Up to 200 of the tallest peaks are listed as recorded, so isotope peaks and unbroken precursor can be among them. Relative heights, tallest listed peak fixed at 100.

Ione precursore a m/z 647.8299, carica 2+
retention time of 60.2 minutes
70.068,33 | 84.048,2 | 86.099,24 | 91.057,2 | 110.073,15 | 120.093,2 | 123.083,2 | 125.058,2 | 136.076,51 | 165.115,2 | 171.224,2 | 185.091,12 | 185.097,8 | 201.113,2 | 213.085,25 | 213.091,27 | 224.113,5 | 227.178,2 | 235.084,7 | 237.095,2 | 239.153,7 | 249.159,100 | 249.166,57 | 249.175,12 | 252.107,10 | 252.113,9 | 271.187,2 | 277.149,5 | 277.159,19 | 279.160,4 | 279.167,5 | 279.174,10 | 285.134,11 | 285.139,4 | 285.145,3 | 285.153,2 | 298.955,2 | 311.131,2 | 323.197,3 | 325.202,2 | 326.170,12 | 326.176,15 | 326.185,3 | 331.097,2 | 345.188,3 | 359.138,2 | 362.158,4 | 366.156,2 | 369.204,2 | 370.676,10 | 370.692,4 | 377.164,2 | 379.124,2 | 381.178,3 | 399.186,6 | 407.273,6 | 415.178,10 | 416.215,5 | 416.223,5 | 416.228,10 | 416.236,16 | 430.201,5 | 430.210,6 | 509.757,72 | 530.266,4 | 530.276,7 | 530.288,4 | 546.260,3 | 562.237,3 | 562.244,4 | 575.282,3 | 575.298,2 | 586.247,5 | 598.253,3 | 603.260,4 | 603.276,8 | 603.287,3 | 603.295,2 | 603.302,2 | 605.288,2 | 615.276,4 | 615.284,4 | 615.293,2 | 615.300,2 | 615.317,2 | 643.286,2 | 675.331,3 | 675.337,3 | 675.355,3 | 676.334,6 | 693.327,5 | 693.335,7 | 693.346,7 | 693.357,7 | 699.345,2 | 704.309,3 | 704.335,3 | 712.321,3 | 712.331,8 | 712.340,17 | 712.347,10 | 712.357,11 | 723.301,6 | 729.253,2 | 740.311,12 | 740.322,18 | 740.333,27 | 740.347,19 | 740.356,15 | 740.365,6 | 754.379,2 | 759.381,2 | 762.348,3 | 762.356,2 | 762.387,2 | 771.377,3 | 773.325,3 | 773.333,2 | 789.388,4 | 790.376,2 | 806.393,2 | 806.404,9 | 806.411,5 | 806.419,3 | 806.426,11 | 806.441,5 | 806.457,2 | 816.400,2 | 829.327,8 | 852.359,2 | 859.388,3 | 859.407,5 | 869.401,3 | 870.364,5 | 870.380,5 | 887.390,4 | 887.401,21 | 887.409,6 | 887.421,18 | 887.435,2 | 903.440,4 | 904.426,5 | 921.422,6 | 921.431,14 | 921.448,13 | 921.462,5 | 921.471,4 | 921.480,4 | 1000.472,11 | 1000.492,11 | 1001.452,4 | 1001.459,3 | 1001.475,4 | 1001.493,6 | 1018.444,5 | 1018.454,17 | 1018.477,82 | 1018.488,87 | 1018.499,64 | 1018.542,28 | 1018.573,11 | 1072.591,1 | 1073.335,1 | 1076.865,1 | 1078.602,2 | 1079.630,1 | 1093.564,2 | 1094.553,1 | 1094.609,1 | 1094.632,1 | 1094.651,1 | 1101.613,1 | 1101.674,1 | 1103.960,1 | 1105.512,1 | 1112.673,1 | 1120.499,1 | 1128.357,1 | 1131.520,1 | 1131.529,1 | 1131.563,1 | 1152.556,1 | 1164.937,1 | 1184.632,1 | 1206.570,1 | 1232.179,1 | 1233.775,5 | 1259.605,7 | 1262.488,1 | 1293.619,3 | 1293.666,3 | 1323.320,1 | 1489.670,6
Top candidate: YIPDLYNHFL
Conf.: 99%
Modified residues: none | Formula: C64H87N13O16 | Share of listed intensity explained: 30% | Protein's organism: Homo sapiens | Order not shown by the fragments: Y1-I2, F9-L10
Assigned peaks:
86.099 L/I immonium
110.073 H immonium
136.076 Y immonium
249.159 a2
277.159 b2
279.167 y2
326.170 int. IPD
416.228 y3
509.757 y8++
530.276 y4
562.244 int. YNHF
603.276 int. PDLYN
693.335 y5
740.333 int. PDLYNH
789.388 y6-NH3
806.419 y6
903.440 y7-H2O
904.426 y7-NH3
921.448 y7
1000.492 y8-H2O
1001.459 y8-NH3
1018.499 y8

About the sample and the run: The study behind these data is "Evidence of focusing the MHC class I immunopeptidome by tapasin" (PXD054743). Sample species: Homo sapiens. Sample conditions: strain: LCL 721.220; material: B-lymphoblast cell line; genotype: HLA-B*44:05 with tapasin; extract: MHC class I immunoaffinity purified peptides, acid eluted; fraction: 4. The analysis was done without digesting the sample with a protease. Spectrometer: TripleTOF 5600.